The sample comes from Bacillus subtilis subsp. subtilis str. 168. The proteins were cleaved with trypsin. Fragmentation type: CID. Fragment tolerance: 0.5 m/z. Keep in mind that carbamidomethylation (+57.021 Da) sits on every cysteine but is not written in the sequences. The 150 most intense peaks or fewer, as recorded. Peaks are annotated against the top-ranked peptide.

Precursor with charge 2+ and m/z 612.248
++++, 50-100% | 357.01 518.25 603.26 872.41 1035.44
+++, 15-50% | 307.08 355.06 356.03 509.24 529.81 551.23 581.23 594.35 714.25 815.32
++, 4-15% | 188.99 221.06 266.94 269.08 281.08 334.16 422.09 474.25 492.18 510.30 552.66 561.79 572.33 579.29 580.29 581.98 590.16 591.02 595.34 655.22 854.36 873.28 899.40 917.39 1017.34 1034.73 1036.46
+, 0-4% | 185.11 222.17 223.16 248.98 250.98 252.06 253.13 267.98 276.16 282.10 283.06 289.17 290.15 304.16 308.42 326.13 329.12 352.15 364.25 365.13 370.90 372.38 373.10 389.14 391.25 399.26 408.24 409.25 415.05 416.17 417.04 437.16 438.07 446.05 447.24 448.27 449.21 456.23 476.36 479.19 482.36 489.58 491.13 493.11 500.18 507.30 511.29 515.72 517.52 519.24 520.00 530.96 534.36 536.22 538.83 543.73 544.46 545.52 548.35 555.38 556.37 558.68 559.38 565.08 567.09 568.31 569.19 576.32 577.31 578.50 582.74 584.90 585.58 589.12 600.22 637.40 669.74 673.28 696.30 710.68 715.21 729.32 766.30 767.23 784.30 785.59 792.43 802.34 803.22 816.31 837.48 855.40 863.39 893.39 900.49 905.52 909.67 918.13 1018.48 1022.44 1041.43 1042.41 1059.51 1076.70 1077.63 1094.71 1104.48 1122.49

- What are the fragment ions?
  307.08 y2+, 422.09 y3+, 551.23 y4+, 714.25 y5+, 815.32 y6+, 872.41 y7+, 1035.44 y8+, 518.25 y8++, 561.79 y9++, 188.99 b2+, 409.25 b4+, 673.28 b6+, 802.34 b7+, 917.39 b8+, 854.36 y7-H2O+, 1017.34 y8-H2O+, 509.24 y8-H2O++, 334.16 b3-H2O+, 391.25 b4-H2O+, 492.18 b5-H2O+, 655.22 b6-H2O+, 784.30 b7-H2O+, 899.40 b8-H2O+, 603.26 prec-H2O++, 493.11 b5-H2O+ M+1, 715.21 y5+ M+1, 816.31 y6+ M+1, 873.28 y7+ M+1, 900.49 b8-H2O+ M+1, 1036.46 y8+ M+1

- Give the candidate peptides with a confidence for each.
  1) TSYGTYEDCK	99%

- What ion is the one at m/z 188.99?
  The ion observed at m/z 188.99 is b2+. It represents the first 2 residues (TS), charge 1+.

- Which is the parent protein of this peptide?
  L-lactate dehydrogenase (ldh, P13714), residues 63 to 72.

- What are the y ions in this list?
  y2, y3, y4, y5, y6, y7, y8 and y9.

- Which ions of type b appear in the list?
  b2, b4, b6, b7 and b8.